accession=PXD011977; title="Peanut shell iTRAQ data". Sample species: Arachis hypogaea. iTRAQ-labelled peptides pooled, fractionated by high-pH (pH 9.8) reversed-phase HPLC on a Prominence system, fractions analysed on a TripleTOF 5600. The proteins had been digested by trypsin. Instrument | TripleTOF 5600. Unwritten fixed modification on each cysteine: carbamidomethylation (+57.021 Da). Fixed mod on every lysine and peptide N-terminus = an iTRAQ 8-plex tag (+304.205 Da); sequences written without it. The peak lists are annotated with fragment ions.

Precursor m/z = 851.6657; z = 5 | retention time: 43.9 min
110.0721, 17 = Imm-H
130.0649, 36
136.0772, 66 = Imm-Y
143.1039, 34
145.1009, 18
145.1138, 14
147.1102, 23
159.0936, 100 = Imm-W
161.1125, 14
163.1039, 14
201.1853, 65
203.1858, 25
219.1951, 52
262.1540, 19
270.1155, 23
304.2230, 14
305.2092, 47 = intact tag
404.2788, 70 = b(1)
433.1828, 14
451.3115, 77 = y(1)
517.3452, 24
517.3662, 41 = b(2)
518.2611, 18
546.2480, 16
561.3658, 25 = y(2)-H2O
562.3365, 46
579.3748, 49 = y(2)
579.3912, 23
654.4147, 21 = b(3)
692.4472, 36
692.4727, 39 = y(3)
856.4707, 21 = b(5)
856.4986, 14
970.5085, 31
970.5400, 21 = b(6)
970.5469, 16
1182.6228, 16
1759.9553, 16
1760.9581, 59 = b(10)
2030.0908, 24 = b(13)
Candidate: VIHSDNPNFKPGDYISGFTGWEEYSLIQK
Confidence in the match: 0.90
Close rivals: none
Chemical formula: C175[13C]21H293N46[15N]3O56; Theoretical neutral mass: 4253.2201 Da; Precursor mass error: +16.9 ppm; Bond coverage: 10 of 28; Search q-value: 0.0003; Protein match: Enoyl reductase (ER) domain-containing protein (Ahy_A04g017086, A0A445D9V6); Position in protein: 90-118; Organism: Arachis hypogaea; Order not fixed by the main ion series: S4-D5, P7-K10, P11-D13, Y14-L26